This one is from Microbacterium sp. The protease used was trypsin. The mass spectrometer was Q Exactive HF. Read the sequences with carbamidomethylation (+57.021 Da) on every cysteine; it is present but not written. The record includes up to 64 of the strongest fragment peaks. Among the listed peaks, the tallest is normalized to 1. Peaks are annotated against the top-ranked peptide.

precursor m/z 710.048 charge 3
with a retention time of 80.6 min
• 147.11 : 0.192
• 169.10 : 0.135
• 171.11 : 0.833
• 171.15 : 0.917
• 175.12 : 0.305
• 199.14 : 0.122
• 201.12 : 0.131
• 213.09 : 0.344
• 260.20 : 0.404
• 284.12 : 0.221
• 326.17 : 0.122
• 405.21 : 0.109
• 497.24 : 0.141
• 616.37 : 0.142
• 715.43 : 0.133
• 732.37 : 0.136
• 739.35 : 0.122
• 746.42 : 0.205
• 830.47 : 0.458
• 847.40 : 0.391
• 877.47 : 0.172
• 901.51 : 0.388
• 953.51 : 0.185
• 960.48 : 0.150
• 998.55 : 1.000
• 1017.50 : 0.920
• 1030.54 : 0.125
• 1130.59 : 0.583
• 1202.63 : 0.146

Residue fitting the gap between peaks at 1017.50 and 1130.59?
The gap amounts to 113.09; the matching residue is leucine or isoleucine (L/I) at residue mass 113.08.

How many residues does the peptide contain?
19 residues long.

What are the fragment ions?
y1 +K 147.11, y2 +I 260.20, y5 +NIE 616.37, y6 +V 715.43, y7 +D 830.47, y8 +A 901.51, y9 +P 998.55, b2 +AV 171.11, b9 1017.50, b10 +L 1130.59, b9-CH4SO 953.51, PA internal 169.10, SL internal 201.12, PAD internal 284.12, DLP internal 326.17

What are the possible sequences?
AVDSLM[Oxidation]RLDLPADVNIEIK
Estimated confidence: confident, 99%
Could also be: none

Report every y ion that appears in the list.
y1, y2, y5, y6, y7, y8 and y9.

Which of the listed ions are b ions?
b2, b9 and b10.

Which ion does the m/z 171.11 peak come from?
At m/z 171.11 the ion is b2, which denotes the first 2 residues (AV), charge 1+.

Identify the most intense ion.
m/z 998.55: y9, the last 9 residues (PADVNIEIK), charge 1+.